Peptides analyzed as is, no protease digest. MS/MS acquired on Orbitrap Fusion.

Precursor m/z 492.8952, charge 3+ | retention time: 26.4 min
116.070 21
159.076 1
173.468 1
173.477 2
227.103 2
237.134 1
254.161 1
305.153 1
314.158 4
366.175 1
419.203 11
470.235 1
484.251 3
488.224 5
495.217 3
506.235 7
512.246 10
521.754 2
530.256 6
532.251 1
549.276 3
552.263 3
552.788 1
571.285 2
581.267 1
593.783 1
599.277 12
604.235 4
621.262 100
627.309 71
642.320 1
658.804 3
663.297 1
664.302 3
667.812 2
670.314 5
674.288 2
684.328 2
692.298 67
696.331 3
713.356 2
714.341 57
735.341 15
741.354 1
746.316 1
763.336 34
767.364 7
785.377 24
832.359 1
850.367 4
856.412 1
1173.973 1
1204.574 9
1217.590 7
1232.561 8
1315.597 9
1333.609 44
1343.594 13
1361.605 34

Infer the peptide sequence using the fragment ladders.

Since the precursor at m/z 492.8952 has charge 3+, its neutral mass is 1475.664 Da.

y series from the C-terminal end, starting value H2O + H+ (19.018):
y1 116.070: +97.052 = P
y ion 530.256: +414.186 = a gap (residues unknown)
y ion 627.309: +97.053 = P
y ion 714.341: +87.032 = S
y ion 785.377: +71.036 = A
y ion 856.412: +71.035 = A
Beyond the last y ion, up to the whole peptide (MH+): 620.26 = a gap (residues unknown)

Take a proton (1.007) as the start and read the b series from the N-terminus:
b ion 419.203: +418.196 = a gap (residues unknown)
b ion 506.235: +87.032 = S
b ion 621.262: +115.027 = D
b ion 692.298: +71.036 = A
b ion 763.336: +71.038 = A
b ion 850.367: +87.031 = S
b ion 1232.561: +382.194 = a gap (residues unknown)
b ion 1361.605: +129.044 = E
From the final b ion to the full peptide (MH+, water subtracted): 97.06 = P

b 1232.561 plus y 530.256 differs from the neutral mass plus two protons by 285.14 = possibly E + R, or V + W (order not shown)

Result: (418.196 Da)SDAASP(285.14 Da)EP, incomplete where a mass is shown.

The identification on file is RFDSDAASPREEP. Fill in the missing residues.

418.196 = RFD (calculated 418.196)
285.14 = RE (calculated 285.144)
Total: 1475.664 Da calculated, 1475.664 Da from the precursor.

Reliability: confident
Assigned peaks: 116.070 is y1+, 159.076 is AS internal, 227.103 is y2-H2O+, 254.161 is PR internal, 305.153 is y5-H2O++, 314.158 is y5++, 419.203 is b3+, 470.235 is SPRE internal, 488.224 is b4-H2O+, 506.235 is b4+, 512.246 is y4-H2O+, 530.256 is y4+, 552.263 is b10++, 604.235 is b5-NH3+, 621.262 is b5+, 627.309 is y5+, 664.302 is a6+, 674.288 is b6-H2O+, 692.298 is b6+, 696.331 is y6-H2O+, 714.341 is y6+, 735.341 is a7+, 746.316 is b7-NH3+, 763.336 is b7+, 767.364 is y7-H2O+, 785.377 is y7+, 832.359 is b8-H2O+, 850.367 is b8+, 856.412 is y8+, 1204.574 is a11+, 1232.561 is b11+, 1333.609 is a12+, 1343.594 is b12-H2O+, 1361.605 is b12+